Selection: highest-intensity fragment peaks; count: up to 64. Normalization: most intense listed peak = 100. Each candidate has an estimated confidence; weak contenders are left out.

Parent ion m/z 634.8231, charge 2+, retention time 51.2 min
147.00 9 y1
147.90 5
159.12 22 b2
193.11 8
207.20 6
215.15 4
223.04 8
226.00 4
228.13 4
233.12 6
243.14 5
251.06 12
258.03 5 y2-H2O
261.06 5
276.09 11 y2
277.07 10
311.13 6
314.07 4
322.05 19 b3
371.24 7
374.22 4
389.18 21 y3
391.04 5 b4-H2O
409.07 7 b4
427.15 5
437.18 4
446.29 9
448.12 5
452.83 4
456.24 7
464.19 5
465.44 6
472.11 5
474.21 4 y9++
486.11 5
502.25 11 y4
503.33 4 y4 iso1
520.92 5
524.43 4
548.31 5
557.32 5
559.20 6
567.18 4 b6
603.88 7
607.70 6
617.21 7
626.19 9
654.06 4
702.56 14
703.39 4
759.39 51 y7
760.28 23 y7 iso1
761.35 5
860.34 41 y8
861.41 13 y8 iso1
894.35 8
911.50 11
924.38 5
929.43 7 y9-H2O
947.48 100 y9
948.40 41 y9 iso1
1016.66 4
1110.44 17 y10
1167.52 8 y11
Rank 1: TGYSTGAEILEK, confident, 99%
Mods: none
Molecular formula: C55H89N13O21
Calculated mass: 1267.6296 Da
Cleavages seen: 10 of 11
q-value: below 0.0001
Neutral mass: 1267.632 Da
Order taken from the database: A7-E8

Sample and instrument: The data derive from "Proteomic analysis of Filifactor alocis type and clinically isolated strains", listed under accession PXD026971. The sample was sourced from Filifactor alocis. Sample details: material: cells; medium: fastidious anaerobe agar; time: 3 days; extract: tryptic digest (PreOmics iST). The proteins had been digested by trypsin. These are HCD spectra acquired on Orbitrap Fusion. Low-resolution MS/MS; allow 0.5 m/z on fragment masses.